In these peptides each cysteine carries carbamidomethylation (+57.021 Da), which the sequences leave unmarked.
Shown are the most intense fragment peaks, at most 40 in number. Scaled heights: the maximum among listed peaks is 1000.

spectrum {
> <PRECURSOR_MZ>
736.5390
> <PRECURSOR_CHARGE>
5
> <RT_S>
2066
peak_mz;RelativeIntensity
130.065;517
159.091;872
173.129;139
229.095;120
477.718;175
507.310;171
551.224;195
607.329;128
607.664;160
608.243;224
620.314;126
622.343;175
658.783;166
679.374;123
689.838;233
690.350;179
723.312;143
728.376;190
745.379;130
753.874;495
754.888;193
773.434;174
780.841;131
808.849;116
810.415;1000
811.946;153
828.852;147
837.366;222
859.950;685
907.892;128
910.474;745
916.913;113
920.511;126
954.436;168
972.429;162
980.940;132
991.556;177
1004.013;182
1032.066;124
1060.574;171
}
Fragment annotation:
507.310  y4
622.343  y5
689.838  y12^2+
753.874  y13^2+
810.415  y14^2+
859.950  y15^2+
910.474  y16^2+
607.329  y16^3+
745.379  y20^3+
477.718  b7^2+
551.224  b8^2+
608.243  b9^2+
658.783  b10^2+
229.095  int. NGG
159.091  Imm-W
607.664  y16^3+ isotope
Best candidate: PYRVYCDM[Oxidation]NTENGGWTVIQNRQDGSVDFGRK, probability 90%
Formula: C156H236N48O52S2
Calculated monoisotopic mass: 3677.6740 Da
Backbone bonds with an ion: 12 of 30
From protein: Fibrinogen beta chain (FGB, P02675)
Position in protein: 265-295
Protein's organism: Homo sapiens
Observed mass: 3677.659 Da

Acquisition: The material is from Homo sapiens. Proteins were cut into peptides with trypsin. Fragmented by HCD.